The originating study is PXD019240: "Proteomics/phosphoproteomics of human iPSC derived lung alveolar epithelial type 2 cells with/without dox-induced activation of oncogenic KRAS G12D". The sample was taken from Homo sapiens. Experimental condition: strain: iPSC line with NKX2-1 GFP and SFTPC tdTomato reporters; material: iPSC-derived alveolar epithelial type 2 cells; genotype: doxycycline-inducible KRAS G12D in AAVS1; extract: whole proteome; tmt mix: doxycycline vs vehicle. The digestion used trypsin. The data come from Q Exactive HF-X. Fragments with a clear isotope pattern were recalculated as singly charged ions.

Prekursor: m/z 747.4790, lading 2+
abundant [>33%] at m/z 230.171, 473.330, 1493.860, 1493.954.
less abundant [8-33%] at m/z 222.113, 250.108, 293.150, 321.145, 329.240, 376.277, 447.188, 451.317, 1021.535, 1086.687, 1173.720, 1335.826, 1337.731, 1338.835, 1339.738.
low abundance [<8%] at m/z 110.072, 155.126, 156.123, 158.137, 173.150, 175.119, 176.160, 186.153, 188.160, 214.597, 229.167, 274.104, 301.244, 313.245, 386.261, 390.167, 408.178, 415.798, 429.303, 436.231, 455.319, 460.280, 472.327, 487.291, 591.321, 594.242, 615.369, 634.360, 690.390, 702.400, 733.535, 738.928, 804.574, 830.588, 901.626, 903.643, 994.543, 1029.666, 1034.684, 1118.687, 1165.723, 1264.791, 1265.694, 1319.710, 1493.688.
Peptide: (+229.16)-VMMVAK(+229.16)K(+229.16)
How sure: 90%
Theoretical neutral mass: 1492.9442 Da
Mass error: -0.5 ppm
Backbone bonds with an ion: 6 of 6
Species: Homo sapiens
Residues the ladder does not order: none
Identified fragments: 376.277 y1, 733.535 y2, 804.574 y3, 903.643 y4, 1034.684 y5, 1165.723 y6, 329.240 b1, 460.280 b2, 591.321 b3, 690.390 b4, 1118.687 b6, 301.244 a1, 1493.954 precursor, 230.171 tag ion